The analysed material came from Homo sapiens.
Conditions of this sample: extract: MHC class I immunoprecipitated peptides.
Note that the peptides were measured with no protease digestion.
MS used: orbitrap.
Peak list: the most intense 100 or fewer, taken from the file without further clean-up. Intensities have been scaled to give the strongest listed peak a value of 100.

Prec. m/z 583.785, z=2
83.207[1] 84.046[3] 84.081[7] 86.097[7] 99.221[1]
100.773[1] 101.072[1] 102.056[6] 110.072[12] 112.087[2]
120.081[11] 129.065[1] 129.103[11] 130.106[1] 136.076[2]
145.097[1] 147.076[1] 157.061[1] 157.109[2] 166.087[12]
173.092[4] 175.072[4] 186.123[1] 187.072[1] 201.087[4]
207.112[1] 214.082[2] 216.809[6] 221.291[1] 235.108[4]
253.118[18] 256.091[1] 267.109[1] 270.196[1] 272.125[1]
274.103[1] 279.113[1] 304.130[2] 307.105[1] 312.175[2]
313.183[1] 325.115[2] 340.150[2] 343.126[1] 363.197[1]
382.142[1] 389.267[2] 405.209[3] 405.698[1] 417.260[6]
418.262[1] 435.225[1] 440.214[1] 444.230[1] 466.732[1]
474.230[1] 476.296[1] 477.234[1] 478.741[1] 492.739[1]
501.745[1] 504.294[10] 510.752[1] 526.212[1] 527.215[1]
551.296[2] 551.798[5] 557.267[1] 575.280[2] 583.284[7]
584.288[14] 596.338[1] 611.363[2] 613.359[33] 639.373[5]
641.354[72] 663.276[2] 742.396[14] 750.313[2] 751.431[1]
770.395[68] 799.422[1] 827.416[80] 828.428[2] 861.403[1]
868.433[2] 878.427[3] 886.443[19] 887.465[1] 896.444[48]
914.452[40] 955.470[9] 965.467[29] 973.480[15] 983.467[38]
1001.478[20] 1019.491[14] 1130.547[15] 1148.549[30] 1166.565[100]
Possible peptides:
1. RLFSHEGSSF, confident
PTMs: none
Theoretical neutral mass: 1165.5516 Da
Explained intensity: 74%
Bond coverage: 8 of 9
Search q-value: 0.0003
From protein: Melanotransferrin (MELTF, P08582)
Fragment ions: y1 166.087, y2 253.118, y3 340.150, y5 526.212, y6 663.276, y7 750.313, b2 270.196, b3 417.260, b4 504.294, b5 641.354, b6 770.395, b7 827.416, b8 914.452, b9 1001.478, y2-H2O 235.108, b5-H2O++ 312.175, b7-H2O++ 405.209, b7-NH3++ 405.698, b8-H2O 896.444, b9-H2O 983.467, a3 389.267, a4 476.296, a5 613.359, a6 742.396, a7 799.422, a9 973.480, precursor 1166.565, internal-SS-CO 147.076, internal-SS-H2O 157.061, internal-SS 175.072, internal-EG 187.072, internal-EGS-H2O 256.091, internal-HE 267.109, internal-EGS 274.103, immonium E-H2O 84.046, immonium L/I 86.097, immonium E 102.056, immonium H 110.072, immonium R-NH3 112.087, immonium F 120.081, b3 isotope 418.262, y5 isotope 527.215